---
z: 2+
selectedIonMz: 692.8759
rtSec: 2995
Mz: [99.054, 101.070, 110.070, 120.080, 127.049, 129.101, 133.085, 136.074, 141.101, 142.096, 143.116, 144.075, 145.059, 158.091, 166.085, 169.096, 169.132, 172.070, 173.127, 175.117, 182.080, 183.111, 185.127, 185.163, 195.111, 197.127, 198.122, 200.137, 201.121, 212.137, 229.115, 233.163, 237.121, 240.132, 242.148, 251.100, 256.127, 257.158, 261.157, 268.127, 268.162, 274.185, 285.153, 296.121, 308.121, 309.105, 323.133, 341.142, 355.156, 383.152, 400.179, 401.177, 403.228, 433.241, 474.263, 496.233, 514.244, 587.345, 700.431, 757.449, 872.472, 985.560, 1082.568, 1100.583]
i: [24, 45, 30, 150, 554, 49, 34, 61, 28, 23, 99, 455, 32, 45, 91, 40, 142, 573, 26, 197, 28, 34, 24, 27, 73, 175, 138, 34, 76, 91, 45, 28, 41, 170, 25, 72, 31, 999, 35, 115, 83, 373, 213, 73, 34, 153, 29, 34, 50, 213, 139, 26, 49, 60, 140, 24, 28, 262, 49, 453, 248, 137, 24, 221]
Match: [Carbamidomethyl]-NLDLDGIIAEVR, moderate, 80%
Interpreted peaks: 144.075 (a1+) | 158.091 (y1-NH3+) | 172.070 (b1+) | 175.117 (y1+) | 185.127 (int(IA)) | 201.121 (int(LD-CO)) | 229.115 (int(LD)) | 257.158 (a2+) | 268.127 (b2-NH3+) | 274.185 (y2+) | 285.153 (b2+) | 383.152 (b3-NH3+) | 400.179 (b3+) | 403.228 (y3+) | 474.263 (y4+) | 496.233 (b4-NH3+) | 587.345 (y5+) | 700.431 (y6+) | 757.449 (y7+) | 872.472 (y8+) | 985.560 (y9+) | 1082.568 (y10-H2O+) | 1100.583 (y10+)

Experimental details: Sample conditions: genotype: wild type. Enzyme used for proteolysis: trypsin. Acquired with HCD fragmentation.